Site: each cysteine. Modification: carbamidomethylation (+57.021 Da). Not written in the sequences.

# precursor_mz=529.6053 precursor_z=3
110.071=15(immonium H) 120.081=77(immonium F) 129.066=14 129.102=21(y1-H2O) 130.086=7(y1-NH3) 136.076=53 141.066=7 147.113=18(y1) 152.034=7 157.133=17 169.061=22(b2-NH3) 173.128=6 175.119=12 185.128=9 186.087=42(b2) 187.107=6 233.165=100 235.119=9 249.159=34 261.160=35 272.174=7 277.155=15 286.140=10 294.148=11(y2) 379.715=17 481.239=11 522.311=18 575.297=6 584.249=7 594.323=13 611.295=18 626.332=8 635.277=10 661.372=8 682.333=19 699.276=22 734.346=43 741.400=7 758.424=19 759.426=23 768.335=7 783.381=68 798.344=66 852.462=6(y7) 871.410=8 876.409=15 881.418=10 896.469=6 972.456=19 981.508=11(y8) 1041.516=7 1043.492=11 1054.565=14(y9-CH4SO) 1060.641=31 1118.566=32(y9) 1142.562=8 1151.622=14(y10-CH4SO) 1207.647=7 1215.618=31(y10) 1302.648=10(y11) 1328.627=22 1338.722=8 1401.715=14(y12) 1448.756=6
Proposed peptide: GQVSPHEFLQAVM(+15.99)K (firm)
Error: +1.1 ppm
Bond coverage: 8 of 13
Order not fixed by the main ion series: G1-Q2, F8-V12

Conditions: Sample organism: Nicotiana benthamiana. Sample details: material: leaf nuclear fractions and isolated Cajal bodies; extract: fluorescence-activated sorted nuclei and particles, crosslink reversed; method: label-free, Orbitrap Exploris 480, top20 HCD; pooled peak list. Digestion of the proteins employed trypsin. Where isotope peaks gave a fragment's charge, it was converted to its singly charged m/z.